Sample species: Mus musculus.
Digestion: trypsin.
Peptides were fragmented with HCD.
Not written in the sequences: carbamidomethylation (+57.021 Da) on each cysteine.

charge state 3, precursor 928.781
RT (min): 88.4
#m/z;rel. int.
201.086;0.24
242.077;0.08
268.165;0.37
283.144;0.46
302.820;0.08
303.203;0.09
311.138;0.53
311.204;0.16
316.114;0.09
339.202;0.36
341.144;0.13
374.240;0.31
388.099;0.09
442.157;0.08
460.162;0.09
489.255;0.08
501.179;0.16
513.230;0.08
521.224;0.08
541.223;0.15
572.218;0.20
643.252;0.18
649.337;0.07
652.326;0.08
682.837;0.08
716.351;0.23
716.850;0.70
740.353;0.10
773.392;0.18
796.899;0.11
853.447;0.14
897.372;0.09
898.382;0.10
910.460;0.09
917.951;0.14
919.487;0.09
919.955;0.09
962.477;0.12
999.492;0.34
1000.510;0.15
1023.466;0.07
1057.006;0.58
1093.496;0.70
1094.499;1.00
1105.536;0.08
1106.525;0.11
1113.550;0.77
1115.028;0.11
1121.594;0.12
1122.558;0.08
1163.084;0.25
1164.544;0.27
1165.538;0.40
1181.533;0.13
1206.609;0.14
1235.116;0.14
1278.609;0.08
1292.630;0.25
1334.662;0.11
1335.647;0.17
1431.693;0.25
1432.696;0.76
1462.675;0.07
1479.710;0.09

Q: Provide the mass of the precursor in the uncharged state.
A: Neutral mass: 2783.321 Da; formula: (m/z − 1.00728) × 3.

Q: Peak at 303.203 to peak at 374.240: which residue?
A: The separation is 71.037, consistent with alanine (A) at residue mass 71.037.

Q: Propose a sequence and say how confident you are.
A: {"AEDGSVIDYELIDQDARELYDAGVK": 0.99}

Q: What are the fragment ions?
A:
- b2, 201.086
- y3, 303.203
- b3, 316.114
- y4, 374.240
- b5-H2O, 442.157
- b5, 460.162
- internal IDYE, 521.224
- b6-H2O, 541.223
- y6, 652.326
- y12²⁺, 682.837
- y13²⁺, 740.353
- y14²⁺, 796.899
- y15²⁺, 853.447
- y16²⁺, 917.951
- y17²⁺, 999.492
- y18²⁺, 1057.006
- y19²⁺, 1113.550
- y10, 1121.594
- y20²⁺, 1163.084
- y21²⁺, 1206.609
- y22²⁺, 1235.116
- y23²⁺, 1292.630
- y13-NH3, 1462.675
- y13, 1479.710

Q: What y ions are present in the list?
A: y3, y4, y6, y10, y12, y13, y14, y15, y16, y17, y18, y19, y20, y21, y22 and y23.

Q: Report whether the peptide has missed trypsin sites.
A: Missed after R17; count 1.

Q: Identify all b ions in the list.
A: b2, b3 and b5.

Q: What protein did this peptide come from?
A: Annexin A2 (Anxa2, P07356), residues 180 to 204.